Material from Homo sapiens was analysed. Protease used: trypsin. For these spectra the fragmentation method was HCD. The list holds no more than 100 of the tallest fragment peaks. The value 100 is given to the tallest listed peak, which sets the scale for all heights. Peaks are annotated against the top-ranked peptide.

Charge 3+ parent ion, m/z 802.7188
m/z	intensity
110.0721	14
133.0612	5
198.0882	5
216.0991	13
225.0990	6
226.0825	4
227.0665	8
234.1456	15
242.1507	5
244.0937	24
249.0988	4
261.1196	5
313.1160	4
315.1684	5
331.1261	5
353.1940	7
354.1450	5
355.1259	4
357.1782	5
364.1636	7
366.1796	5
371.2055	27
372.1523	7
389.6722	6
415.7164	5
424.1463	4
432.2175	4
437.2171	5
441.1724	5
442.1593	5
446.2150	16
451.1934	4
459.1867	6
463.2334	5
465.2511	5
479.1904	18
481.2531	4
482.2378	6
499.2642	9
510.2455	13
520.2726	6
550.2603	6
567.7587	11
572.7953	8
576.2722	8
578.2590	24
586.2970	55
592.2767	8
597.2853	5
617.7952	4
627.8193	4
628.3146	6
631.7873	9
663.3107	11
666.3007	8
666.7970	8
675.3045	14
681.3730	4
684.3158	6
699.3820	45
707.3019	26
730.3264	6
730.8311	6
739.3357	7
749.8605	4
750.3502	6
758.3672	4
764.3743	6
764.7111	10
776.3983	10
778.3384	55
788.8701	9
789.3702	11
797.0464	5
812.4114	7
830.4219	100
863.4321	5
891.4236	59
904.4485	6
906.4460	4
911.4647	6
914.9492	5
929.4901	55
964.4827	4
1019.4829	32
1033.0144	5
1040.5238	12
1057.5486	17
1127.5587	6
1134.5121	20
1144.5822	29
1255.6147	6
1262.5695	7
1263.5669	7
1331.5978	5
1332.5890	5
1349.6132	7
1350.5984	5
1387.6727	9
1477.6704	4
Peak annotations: {"H immonium": 110.0721, "QS-18 internal": 198.0882, "QS internal": 216.0991, "HS internal": 225.0990, "y2": 234.1456, "LQ internal": 242.1507, "QD internal": 244.0937, "DQS-18 internal": 313.1160, "SQV internal": 315.1684, "DQS internal": 331.1261, "y3-18": 353.1940, "LQD internal": 357.1782, "PEH internal": 364.1636, "EHV internal": 366.1796, "y3": 371.2055, "QDQ internal": 372.1523, "b7^2": 389.6722, "y7^2": 415.7164, "HVEA internal": 437.2171, "b8^2": 446.2150, "a4": 451.1934, "QDQS internal": 459.1867, "PEHV internal": 463.2334, "y8^2": 465.2511, "b4": 479.1904, "y4-18": 481.2531, "y4-17": 482.2378, "y4": 499.2642, "b9^2": 510.2455, "y9-18^2": 520.2726, "a5": 550.2603, "b10^2": 567.7587, "y10^2": 572.7953, "b5": 578.2590, "y5": 586.2970, "PEHVE internal": 592.2767, "y11-18^2": 627.8193, "y11-17^2": 628.3146, "b11^2": 631.7873, "PEHVEA internal": 663.3107, "b12-18^2": 666.3007, "b12-17^2": 666.7970, "b12^2": 675.3045, "y6-18": 681.3730, "y6": 699.3820, "b6": 707.3019, "b13-18^2": 730.3264, "b13-18^2 iso1": 730.8311, "b13^2": 739.3357, "y13-17^2": 749.8605, "y13^2": 758.3672, "y20^3": 764.3743, "y20^3 iso1": 764.7111, "b7": 778.3384, "b14^2": 788.8701, "b14^2 iso1": 789.3702, "p-17^3": 797.0464, "y7-18": 812.4114, "y7": 830.4219, "a8": 863.4321, "b8": 891.4236, "y16^2": 914.9492, "y8": 929.4901, "y17^2": 964.4827, "b9": 1019.4829, "y18^2": 1033.0144, "y9-17": 1040.5238, "y9": 1057.5486, "y10-17": 1127.5587, "b10": 1134.5121, "y10": 1144.5822, "y11-17": 1255.6147, "b11": 1262.5695, "b11 iso1": 1263.5669, "b12-18": 1331.5978, "b12": 1349.6132, "y12": 1387.6727, "b13": 1477.6704}
Candidates:
* DPEHVEALQDQSQVMLSQHSK | 99%
Mods: none
Chemical formula: C100H160N30O37S
Matched intensity: 90%
Neutral mass: 2405.135 Da